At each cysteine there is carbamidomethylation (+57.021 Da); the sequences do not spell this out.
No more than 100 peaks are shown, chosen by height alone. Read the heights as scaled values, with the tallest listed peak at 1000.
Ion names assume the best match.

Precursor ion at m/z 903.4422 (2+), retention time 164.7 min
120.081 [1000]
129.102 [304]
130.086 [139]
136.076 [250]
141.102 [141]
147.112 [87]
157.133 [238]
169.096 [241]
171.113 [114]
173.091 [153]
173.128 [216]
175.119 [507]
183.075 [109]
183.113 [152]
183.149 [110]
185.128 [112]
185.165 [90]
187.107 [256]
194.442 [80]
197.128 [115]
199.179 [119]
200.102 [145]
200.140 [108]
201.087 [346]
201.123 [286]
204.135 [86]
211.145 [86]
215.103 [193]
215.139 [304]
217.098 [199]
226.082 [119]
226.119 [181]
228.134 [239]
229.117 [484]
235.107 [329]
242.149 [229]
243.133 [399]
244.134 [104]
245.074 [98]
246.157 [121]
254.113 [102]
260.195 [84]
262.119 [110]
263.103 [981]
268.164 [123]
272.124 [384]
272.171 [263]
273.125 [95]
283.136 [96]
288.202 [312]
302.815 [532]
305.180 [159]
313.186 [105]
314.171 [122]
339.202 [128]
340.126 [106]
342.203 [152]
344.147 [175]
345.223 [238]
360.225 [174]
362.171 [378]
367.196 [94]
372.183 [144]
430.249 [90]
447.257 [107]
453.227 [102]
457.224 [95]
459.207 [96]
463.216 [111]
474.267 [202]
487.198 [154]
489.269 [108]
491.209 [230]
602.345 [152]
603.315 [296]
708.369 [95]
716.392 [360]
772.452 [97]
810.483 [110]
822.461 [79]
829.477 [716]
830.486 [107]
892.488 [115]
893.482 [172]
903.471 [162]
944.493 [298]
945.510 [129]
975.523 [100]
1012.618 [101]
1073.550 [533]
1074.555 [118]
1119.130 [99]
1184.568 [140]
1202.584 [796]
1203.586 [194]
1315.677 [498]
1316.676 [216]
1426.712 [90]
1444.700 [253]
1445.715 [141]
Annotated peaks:
mz,ion
175.12,y(1) +R
246.16,y(2) +A
345.22,y(3) +V
474.27,y(4) +E
603.32,y(5) +E
716.39,y(6) +I
829.48,y(7) +L
944.49,y(8) +D
1073.55,y(9) +E
1202.58,y(10) +E
1315.68,y(11) +I
1444.70,y(12) +E
263.10,b(2) +FD
362.17,b(3) +V
491.21,b(4) +E
1184.57,y(10)-H2O
1426.71,y(12)-H2O
235.11,a(2)
463.22,a(4)
342.20,int VEI
344.15,int DVE
120.08,Imm-F
830.49,y(7) M+1
1074.56,y(9) M+1
1203.59,y(10) M+1
1316.68,y(11) M+1
1445.72,y(12) M+1
Ranking:
1. FDVEIEEDLIEEVAR - 99%
PTMs: none
Chemical formula: C79H124N18O30
Cleavages seen: 13 of 14
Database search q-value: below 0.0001
Source protein: Phenylalanine--tRNA ligase beta subunit (pheT, B4ETL1)
Position in protein: 453-467
Species: Proteus mirabilis
Observed mass: 1804.870 Da
Another precursor seems to contribute: EAAIQVSNVAIFNAATGK (2+, m/z 902.48): y(1) 147.11, b(2) 201.09, y(2) 204.14, b(3) 272.12, y(3) 305.18, y(5) 447.26, y(7) 708.37, y(9) 892.49

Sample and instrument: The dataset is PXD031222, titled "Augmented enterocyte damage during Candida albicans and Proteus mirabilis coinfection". Organisms in this study: Candida albicans and Proteus mirabilis HI4320. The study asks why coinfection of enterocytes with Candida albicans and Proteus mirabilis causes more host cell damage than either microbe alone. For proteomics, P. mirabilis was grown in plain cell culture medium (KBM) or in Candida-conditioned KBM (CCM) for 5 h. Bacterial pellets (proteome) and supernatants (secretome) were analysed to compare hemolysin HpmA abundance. The sample: strain: HI4320; medium: KBM cell culture medium; treatment: none (unconditioned medium); time: 5 h. The proteins underwent trypsin digestion. What were the spectra measured on? Q Exactive HF.